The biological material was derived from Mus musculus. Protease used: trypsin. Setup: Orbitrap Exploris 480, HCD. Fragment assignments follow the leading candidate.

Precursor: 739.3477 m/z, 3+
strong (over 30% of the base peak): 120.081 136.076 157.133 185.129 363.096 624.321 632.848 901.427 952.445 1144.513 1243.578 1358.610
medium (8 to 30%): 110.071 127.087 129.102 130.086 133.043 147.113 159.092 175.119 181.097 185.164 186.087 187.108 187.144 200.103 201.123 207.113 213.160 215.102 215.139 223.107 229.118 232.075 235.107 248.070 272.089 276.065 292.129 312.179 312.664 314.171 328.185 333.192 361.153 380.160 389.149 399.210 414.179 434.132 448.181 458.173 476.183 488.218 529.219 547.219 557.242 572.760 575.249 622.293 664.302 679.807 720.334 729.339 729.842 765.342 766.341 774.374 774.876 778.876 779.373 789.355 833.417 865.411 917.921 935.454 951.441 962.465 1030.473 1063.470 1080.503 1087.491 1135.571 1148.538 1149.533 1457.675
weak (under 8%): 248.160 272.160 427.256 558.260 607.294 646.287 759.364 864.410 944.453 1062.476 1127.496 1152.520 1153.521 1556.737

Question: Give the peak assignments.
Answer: y1 +R at 175.119 | y2 +H at 312.179 | y3 +S at 399.210 | y5 +PQ at 624.321 | y5++ at 312.664 | y7 +YN at 901.427 | y8 +E at 1030.473 | y9 +G at 1087.491 | y10 +G at 1144.513 | y10++ at 572.760 | y11 +V at 1243.578 | y11++ at 622.293 | y12 +D at 1358.610 | y12++ at 679.807 | y13 +V at 1457.675 | y13++ at 729.339 | y14 +V at 1556.737 | y14++ at 778.876 | b2 +LA at 185.129 | b3 +S at 272.160 | b5 +C(cam)D at 547.219 | b7 +IV at 759.364 | y5-NH3 at 607.294 | y10-NH3 at 1127.496 | y13-H2O++ at 720.334 | b4-H2O at 414.179 | a2 at 157.133 | internal IV-CO at 185.164 | internal VD-CO at 187.108 | internal DI-CO at 201.123 | internal IV at 213.160 | internal VD at 215.102 | internal DI at 229.118 | internal SC(cam) at 248.070 | internal C(cam)D at 276.065 | internal VVD at 314.171 | internal DIV at 328.185 | internal SC(cam)D at 363.096 | internal C(cam)DI at 389.149 | internal DIVV at 427.256 | internal ASC(cam)D at 434.132 | internal SC(cam)DI at 476.183 | internal C(cam)DIV at 488.218 | immonium H at 110.071 | immonium C(cam) at 133.043 | immonium Y at 136.076 | y13++ iso1 at 729.842 | y14++ iso1 at 779.373

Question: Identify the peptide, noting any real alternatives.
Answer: LASC(cam)DIVVDVGGEYNPQSHR
Chance of being right: 99%

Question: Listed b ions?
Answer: b2, b3, b5 and b7.